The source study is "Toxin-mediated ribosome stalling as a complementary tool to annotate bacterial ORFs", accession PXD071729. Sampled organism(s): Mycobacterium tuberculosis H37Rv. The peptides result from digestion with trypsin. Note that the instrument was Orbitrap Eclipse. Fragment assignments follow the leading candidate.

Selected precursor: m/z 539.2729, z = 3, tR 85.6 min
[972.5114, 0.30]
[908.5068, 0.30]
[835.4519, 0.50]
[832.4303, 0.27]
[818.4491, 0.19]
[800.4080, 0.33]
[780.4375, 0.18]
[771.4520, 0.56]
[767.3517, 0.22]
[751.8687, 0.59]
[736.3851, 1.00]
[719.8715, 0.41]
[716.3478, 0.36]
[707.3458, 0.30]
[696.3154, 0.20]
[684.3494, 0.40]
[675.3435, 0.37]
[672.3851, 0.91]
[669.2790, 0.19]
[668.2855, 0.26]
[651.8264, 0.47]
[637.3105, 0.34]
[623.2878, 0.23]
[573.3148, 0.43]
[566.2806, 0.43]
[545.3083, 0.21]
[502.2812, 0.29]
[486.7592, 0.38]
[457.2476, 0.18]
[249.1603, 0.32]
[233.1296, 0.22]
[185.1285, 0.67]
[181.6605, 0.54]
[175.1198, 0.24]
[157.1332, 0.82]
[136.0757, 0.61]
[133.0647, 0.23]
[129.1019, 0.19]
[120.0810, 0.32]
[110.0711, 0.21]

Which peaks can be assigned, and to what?
175.1198 y1 +R
566.2806 y4 +PFM[Oxidation]
637.3105 y5 +A
736.3851 y6 +V
835.4519 y7 +V
972.5114 y8 +H
486.7592 y8 2+
651.8264 y11 2+ +SGW
716.3478 y12 2+ +E
751.8687 y13 2+ +A
185.1285 b2 +LA
502.2812 y4-CH4SO
573.3148 y5-CH4SO
672.3851 y6-CH4SO
771.4520 y7-CH4SO
908.5068 y8-CH4SO
684.3494 y12-CH4SO 2+
707.3458 y12-H2O 2+
719.8715 y13-CH4SO 2+
157.1332 a2
110.0711 immonium H
120.0810 immonium F

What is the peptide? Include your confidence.
LAESGWHVVAPFM[Oxidation]R (confident)